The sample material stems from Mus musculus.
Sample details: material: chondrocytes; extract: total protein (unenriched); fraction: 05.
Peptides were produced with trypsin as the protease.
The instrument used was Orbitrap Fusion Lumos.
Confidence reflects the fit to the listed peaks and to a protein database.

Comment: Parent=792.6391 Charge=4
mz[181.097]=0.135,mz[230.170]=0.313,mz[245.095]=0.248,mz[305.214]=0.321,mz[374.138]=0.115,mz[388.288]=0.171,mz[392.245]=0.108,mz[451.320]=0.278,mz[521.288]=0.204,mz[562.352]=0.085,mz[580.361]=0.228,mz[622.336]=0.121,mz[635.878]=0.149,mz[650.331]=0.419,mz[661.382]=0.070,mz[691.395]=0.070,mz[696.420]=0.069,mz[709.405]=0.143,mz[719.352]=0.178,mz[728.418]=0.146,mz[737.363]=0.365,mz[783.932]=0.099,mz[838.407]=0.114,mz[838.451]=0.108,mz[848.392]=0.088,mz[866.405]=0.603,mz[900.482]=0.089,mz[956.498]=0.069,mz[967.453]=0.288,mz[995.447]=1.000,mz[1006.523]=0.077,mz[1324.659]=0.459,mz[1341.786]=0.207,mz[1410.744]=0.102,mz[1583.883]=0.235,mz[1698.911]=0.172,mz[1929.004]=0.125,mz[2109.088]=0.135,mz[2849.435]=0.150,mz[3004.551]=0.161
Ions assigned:
- 451.320: y1+
- 580.361: y2+
- 709.405: y3+
- 838.451: y4+
- 635.878: y5++
- 1341.786: y6+
- 728.418: y7++
- 1583.883: y8+
- 1698.911: y9+
- 900.482: y10++
- 1929.004: y11+
- 392.245: b1+
- 521.288: b2+
- 650.331: b3+
- 737.363: b4+
- 866.405: b5+
- 995.447: b6+
- 562.352: y2-H2O+
- 691.395: y3-H2O+
- 783.932: y8-NH3++
- 956.498: y11-NH3++
- 2109.088: y13-CH4SO+
- 719.352: b4-H2O+
- 848.392: b5-H2O+
- 622.336: a3+
- 838.407: a5+
- 967.453: a6+
- 245.095: int(PM[Oxidation])
- 374.138: int(EPM[Oxidation])
- 305.214: intact tag
Putative peptide: [TMTpro]-SEESEEPM[Oxidation]ETDQNAK[TMTpro]EEEK[TMTpro]
Est. probability: 99%
Calculated monoisotopic mass: 3166.5281 Da
Precursor error: -0.3 ppm
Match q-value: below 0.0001
Source protein: Heat shock 70 kDa protein 4 (Hspa4, Q61316)
Protein positions: 503-521
Taxon: Mus musculus
Neutral mass: 3166.527 Da
Stretches of unproven order: P7-M8